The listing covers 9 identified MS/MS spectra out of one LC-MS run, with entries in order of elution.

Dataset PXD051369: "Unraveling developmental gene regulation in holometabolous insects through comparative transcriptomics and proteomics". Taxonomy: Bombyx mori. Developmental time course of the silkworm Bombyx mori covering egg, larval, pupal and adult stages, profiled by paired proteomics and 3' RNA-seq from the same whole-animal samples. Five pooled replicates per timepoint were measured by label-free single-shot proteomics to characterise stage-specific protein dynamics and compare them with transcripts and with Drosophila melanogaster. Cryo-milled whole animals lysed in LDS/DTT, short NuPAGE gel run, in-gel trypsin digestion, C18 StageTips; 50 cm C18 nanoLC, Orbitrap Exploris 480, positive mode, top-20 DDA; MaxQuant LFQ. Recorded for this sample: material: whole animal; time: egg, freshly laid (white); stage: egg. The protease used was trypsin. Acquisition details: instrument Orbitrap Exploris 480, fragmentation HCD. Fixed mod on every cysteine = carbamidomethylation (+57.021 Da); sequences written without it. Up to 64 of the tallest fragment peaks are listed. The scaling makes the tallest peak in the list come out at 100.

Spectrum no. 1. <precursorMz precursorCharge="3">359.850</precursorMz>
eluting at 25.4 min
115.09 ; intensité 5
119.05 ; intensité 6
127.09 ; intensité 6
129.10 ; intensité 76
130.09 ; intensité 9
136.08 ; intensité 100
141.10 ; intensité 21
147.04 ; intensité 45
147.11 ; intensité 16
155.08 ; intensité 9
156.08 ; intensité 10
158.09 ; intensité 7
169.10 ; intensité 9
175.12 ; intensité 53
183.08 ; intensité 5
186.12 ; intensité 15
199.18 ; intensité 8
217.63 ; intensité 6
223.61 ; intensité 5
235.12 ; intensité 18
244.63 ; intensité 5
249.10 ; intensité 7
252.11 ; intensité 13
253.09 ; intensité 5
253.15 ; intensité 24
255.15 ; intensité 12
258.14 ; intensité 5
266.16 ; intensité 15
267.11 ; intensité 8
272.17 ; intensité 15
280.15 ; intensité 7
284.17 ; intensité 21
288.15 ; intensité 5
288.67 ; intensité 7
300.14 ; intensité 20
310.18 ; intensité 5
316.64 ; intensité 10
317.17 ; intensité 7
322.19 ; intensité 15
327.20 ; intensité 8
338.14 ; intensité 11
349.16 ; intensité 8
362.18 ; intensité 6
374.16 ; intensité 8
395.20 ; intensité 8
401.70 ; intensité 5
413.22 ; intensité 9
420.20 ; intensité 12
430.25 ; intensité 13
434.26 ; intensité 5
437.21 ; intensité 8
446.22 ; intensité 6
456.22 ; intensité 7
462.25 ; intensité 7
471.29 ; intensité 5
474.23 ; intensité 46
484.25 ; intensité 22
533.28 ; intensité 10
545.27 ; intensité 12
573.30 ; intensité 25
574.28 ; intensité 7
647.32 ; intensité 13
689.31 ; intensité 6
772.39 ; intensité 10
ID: APHNLADSPR
Confidence in the match: very likely, 90%
Next best: n/a
Explained intensity: 26%
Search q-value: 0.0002
Measured neutral mass: 1076.528 Da
Annotation: a2 = 141.10 | y1-NH3 = 158.09 | b2 = 169.10 | y1 = 175.12 | y2-NH3 = 255.15 | y2 = 272.17 | b3-H2O = 288.15 | PHN internal = 349.16 | b4 = 420.20 | y4-H2O = 456.22 | PHNL internal = 462.25 | y4 = 474.23 | b5 = 533.28 | y5 = 545.27 | y7 = 772.39

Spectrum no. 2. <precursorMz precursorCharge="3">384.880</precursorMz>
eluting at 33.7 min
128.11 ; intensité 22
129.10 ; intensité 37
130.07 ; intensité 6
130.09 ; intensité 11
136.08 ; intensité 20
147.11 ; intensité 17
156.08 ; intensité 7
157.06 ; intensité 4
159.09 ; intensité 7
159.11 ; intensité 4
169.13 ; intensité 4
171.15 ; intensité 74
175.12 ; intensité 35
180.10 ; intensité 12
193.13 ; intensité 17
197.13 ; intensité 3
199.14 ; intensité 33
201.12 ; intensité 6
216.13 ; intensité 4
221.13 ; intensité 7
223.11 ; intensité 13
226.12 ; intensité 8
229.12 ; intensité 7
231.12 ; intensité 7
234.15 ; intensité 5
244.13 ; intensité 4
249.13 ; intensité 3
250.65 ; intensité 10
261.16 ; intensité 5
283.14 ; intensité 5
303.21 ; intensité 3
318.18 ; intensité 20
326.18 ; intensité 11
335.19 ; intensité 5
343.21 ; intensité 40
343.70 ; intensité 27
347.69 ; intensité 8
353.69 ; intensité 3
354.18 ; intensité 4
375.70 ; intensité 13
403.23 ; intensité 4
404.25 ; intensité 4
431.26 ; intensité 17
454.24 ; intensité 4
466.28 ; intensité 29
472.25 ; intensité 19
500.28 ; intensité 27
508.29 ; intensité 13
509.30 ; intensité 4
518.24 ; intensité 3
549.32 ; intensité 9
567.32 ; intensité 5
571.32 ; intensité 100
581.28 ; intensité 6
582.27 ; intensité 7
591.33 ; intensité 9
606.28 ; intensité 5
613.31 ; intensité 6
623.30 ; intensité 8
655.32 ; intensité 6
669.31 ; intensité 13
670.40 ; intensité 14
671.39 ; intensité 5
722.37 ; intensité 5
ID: KHWGGGVLGNK
Confidence in the match: very likely, 90%
Next best: n/a
Explained intensity: 17%
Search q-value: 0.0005
Measured neutral mass: 1151.618 Da
Annotation: y1-H2O = 129.10 | y1-NH3 = 130.09 | y1 = 147.11 | imm(W) = 159.09 | y4²⁺ = 216.13 | y2-NH3 = 244.13 | b2-NH3 = 249.13 | y2 = 261.16 | y3 = 318.18 | y4 = 431.26 | b6-NH3 = 606.28 | b6 = 623.30 | b7 = 722.37

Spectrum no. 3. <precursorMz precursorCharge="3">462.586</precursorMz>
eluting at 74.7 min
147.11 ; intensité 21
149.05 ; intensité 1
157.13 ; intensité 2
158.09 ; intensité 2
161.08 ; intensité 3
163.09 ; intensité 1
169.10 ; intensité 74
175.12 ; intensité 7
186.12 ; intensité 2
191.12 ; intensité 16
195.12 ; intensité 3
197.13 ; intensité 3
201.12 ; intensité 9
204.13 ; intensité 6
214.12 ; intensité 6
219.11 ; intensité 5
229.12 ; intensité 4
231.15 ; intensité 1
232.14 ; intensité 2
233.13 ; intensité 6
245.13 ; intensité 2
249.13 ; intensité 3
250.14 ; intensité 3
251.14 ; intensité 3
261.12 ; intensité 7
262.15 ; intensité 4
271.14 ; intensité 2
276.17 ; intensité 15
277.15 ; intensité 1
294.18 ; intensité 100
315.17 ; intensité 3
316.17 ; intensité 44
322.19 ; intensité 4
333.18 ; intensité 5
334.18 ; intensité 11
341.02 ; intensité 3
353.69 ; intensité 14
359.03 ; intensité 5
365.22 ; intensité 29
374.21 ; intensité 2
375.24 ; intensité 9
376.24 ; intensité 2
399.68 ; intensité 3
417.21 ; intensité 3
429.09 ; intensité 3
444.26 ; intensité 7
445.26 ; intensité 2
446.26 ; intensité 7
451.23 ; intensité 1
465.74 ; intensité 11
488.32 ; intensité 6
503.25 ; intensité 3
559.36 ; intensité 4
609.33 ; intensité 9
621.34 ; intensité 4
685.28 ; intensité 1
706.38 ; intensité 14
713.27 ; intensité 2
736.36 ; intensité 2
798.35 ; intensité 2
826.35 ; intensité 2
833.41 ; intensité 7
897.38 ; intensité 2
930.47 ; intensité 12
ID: VEVKPPDGLEFR
Confidence in the match: very likely, 90%
Next best: n/a
Explained intensity: 12%
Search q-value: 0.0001
Measured neutral mass: 1384.736 Da
Annotation: y1-NH3 = 158.09 | y1 = 175.12 | a2 = 201.12 | b2 = 229.12 | y2 = 322.19 | b7-H2O²⁺ = 374.21 | y7²⁺ = 417.21 | y3 = 451.23 | y8²⁺ = 465.74 | y5 = 621.34 | y6 = 736.36 | y7 = 833.41 | y8 = 930.47

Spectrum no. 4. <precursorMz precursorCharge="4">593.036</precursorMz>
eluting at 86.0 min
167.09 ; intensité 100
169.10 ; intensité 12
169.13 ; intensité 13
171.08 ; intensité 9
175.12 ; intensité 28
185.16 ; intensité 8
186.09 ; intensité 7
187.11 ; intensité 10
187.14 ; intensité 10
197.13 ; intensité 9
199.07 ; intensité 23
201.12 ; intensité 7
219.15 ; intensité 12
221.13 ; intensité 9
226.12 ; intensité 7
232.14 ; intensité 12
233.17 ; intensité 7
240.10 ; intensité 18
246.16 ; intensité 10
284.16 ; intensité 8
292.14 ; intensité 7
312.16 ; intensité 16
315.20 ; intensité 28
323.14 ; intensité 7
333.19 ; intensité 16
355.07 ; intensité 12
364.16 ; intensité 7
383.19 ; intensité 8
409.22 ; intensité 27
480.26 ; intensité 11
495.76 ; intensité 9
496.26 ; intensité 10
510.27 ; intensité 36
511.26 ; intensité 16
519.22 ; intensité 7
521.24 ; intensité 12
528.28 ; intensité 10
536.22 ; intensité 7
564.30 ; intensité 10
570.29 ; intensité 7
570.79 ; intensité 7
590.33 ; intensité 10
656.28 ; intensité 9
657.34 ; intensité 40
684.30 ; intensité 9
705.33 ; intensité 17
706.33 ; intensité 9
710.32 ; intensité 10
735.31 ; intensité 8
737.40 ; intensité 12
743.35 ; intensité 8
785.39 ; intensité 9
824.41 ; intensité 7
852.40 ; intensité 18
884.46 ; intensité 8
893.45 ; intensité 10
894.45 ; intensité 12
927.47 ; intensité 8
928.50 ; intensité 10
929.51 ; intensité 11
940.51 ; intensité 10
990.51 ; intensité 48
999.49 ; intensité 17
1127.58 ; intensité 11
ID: DNKYYEANMIKDVQFTYAR
Confidence in the match: near certain, 99%
Next best: n/a
Explained intensity: 25%
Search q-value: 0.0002
Measured neutral mass: 2368.115 Da
Annotation: b3-NH3²⁺ = 171.08 | y1 = 175.12 | y2 = 246.16 | y3 = 409.22 | y4 = 510.27 | b4 = 521.24 | y9²⁺ = 564.30 | y5 = 657.34 | b5 = 684.30 | y6 = 785.39 | y7 = 884.46 | y8 = 999.49 | y9 = 1127.58

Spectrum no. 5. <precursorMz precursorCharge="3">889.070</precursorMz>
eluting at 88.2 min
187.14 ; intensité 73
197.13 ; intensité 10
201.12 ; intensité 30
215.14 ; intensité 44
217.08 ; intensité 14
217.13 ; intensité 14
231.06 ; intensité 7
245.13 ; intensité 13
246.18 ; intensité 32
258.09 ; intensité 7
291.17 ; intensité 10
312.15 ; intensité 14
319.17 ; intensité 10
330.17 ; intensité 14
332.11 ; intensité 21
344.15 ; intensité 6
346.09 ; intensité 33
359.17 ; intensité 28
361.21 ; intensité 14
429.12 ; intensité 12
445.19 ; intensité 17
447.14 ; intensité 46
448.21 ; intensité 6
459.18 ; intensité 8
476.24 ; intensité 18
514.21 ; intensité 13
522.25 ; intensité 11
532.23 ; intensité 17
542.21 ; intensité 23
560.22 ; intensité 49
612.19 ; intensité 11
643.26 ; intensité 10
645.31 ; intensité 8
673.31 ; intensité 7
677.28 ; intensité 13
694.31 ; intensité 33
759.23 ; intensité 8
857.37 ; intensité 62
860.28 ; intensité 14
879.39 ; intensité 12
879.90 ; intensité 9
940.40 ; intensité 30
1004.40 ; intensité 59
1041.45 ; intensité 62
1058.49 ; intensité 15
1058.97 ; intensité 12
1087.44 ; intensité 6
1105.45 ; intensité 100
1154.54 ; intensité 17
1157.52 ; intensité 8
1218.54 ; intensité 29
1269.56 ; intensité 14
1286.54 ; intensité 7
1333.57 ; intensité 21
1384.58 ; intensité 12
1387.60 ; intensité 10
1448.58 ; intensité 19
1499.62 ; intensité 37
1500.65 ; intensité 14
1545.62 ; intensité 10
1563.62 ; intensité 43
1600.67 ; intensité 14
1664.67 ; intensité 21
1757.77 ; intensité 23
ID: SLEGYPFNPCLTESQYKEMEDK
Confidence in the match: very likely, 90%
Next best: n/a
Explained intensity: 12%
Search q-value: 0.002
Measured neutral mass: 2664.188 Da
Annotation: b2 = 201.12 | b3-H2O = 312.15 | b3 = 330.17 | y11²⁺ = 694.31 | y14²⁺ = 879.39 | y17²⁺ = 1058.49 | y9 = 1157.52 | y10 = 1286.54 | y11 = 1387.60 | y14 = 1757.77

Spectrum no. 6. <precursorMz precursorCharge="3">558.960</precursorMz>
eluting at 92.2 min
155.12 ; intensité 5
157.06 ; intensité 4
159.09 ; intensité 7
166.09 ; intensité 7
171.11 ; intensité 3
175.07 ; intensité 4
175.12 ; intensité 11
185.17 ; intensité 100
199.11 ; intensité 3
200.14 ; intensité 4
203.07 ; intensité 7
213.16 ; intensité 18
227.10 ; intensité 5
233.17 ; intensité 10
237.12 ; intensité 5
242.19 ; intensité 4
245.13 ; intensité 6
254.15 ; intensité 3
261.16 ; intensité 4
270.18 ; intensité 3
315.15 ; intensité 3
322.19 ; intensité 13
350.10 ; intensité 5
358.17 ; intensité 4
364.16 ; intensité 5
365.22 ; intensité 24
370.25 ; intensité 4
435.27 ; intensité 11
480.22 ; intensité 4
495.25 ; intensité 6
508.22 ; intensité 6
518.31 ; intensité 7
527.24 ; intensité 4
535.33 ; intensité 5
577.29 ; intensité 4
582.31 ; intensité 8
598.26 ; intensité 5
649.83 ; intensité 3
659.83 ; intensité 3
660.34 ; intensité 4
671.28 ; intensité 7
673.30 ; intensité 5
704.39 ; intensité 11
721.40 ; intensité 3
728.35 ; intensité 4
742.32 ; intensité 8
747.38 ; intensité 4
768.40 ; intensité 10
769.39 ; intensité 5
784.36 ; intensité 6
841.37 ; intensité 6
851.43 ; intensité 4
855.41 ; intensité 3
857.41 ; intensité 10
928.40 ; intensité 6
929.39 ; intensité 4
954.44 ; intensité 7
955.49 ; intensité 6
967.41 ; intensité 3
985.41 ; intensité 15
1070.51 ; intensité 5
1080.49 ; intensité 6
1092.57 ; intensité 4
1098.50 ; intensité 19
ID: VIGSPEHYAWGIKAF
Confidence in the match: near certain, 99%
Next best: n/a
Explained intensity: 43%
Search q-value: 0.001
Measured neutral mass: 1673.858 Da
Annotation: imm(W) = 159.09 | y1 = 166.09 | IG internal = 171.11 | a2 = 185.17 | PE-CO internal = 199.11 | KA internal = 200.14 | b2 = 213.16 | PE internal = 227.10 | y2 = 237.12 | a3 = 242.19 | b3 = 270.18 | AWG internal = 315.15 | PEH internal = 364.16 | y3 = 365.22 | GIKA internal = 370.25 | y5 = 535.33 | PEHYA internal = 598.26 | y11²⁺ = 659.83 | y6 = 721.40 | y9 = 1092.57

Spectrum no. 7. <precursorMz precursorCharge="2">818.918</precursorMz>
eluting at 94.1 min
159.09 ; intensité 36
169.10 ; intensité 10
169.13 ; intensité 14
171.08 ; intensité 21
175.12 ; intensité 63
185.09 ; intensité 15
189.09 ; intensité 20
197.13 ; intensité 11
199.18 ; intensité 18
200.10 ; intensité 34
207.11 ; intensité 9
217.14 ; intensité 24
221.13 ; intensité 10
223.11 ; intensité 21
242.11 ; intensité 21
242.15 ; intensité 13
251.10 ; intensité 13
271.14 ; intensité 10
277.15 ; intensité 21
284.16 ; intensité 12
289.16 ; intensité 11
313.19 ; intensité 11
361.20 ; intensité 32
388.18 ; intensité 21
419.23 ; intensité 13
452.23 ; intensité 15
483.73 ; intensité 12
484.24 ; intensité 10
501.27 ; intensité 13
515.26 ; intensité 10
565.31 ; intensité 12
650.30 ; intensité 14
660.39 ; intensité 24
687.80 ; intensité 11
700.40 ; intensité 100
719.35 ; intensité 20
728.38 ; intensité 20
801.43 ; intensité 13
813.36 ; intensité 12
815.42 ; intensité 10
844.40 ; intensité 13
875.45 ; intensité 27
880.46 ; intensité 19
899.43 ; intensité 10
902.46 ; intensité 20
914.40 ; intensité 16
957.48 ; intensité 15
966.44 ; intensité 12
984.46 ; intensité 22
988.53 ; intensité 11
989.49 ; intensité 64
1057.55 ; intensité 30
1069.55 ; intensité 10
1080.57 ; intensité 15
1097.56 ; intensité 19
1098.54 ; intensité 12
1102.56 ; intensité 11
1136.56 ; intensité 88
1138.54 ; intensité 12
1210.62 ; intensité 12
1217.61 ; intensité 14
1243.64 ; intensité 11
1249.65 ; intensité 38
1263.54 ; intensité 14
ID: STAQLFSSDPISLDR
Confidence in the match: very likely, 90%
Next best: n/a
Explained intensity: 39%
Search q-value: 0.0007
Measured neutral mass: 1635.821 Da
Annotation: b2-H2O = 171.08 | y1 = 175.12 | b2 = 189.09 | b3-H2O = 242.11 | AQL internal = 313.19 | b4 = 388.18 | b5-NH3 = 484.24 | b5 = 501.27 | y6 = 700.40 | y7 = 815.42 | y8 = 902.46 | y9 = 989.49 | y10 = 1136.56 | y11 = 1249.65

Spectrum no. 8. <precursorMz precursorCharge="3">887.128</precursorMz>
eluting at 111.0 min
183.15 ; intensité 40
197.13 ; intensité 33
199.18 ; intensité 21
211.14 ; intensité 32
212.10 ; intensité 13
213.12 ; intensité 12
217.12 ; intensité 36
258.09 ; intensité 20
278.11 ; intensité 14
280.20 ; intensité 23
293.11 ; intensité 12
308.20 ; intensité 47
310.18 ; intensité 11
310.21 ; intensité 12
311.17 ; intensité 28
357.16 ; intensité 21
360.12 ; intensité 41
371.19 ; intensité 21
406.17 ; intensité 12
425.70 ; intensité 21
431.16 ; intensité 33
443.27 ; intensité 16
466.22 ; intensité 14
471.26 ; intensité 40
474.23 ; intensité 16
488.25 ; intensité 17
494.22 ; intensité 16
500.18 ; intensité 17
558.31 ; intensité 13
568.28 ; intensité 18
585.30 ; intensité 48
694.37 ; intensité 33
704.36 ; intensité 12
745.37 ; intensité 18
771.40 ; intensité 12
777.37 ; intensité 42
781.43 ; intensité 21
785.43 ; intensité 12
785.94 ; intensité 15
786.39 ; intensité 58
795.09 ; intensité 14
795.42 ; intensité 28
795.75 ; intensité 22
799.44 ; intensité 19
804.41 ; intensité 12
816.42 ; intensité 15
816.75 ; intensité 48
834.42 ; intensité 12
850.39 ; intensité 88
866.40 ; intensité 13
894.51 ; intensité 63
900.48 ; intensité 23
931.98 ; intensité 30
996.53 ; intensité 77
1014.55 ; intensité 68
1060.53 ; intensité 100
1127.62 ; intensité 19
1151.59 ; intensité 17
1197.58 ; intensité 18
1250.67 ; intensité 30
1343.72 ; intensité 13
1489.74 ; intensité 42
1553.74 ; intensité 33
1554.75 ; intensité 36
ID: (+42.01)-AVPPIYNPVIPCVHPIPGGM(+15.99)YPGR
Confidence in the match: very likely, 90%
Next best: n/a
Explained intensity: 34%
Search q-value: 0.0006
Measured neutral mass: 2658.362 Da
Annotation: b2 = 213.12 | b3 = 310.18 | y8²⁺ = 425.70 | y14-CH4SO²⁺ = 745.37 | y14²⁺ = 777.37 | y8-CH4SO = 786.39 | y22³⁺ = 816.42 | y8 = 850.39 | y17²⁺ = 931.98 | y10-CH4SO = 996.53 | y10 = 1060.53 | y11 = 1197.58 | y14-CH4SO = 1489.74 | y14 = 1553.74 | y14 13C = 1554.75

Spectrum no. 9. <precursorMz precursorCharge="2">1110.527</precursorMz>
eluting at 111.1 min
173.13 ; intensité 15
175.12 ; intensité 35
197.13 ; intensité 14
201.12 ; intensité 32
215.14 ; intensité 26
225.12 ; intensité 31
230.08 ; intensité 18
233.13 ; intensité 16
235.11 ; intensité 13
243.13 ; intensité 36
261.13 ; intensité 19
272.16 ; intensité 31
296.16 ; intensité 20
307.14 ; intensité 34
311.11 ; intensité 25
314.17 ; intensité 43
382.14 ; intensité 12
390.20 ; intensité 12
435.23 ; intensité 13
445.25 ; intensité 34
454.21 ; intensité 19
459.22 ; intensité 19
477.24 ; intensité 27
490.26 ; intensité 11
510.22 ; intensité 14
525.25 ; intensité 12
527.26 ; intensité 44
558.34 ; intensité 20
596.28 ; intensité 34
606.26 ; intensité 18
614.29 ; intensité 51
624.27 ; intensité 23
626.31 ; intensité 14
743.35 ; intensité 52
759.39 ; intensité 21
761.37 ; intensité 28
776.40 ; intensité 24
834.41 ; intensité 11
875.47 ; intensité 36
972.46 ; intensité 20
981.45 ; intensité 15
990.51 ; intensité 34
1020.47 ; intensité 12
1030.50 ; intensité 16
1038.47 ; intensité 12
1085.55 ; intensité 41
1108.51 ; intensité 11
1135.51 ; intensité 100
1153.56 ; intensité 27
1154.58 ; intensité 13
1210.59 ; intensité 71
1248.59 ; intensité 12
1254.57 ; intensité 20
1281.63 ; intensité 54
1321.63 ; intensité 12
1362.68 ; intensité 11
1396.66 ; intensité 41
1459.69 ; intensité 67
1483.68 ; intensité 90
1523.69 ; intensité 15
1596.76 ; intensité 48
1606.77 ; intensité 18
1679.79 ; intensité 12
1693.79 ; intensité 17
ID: (+42.01)-SIFHSFPNLPGPEETAFCK
Confidence in the match: near certain, 99%
Next best: n/a
Explained intensity: 41%
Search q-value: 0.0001
Measured neutral mass: 2219.039 Da
Annotation: a2 = 215.14 | b2-H2O = 225.12 | b2 = 243.13 | y2 = 307.14 | b3 = 390.20 | y3 = 454.21 | PGPEE internal = 510.22 | y4 = 525.25 | b4 = 527.26 | b5-H2O = 596.28 | b5 = 614.29 | y5 = 626.31 | b6-H2O = 743.35 | b6 = 761.37 | b8 = 972.46 | y8 = 981.45 | y9 = 1038.47 | b9 = 1085.55 | y10 = 1135.51 | y11 = 1248.59 | y13 = 1459.69 | y14 = 1606.77 | y15 = 1693.79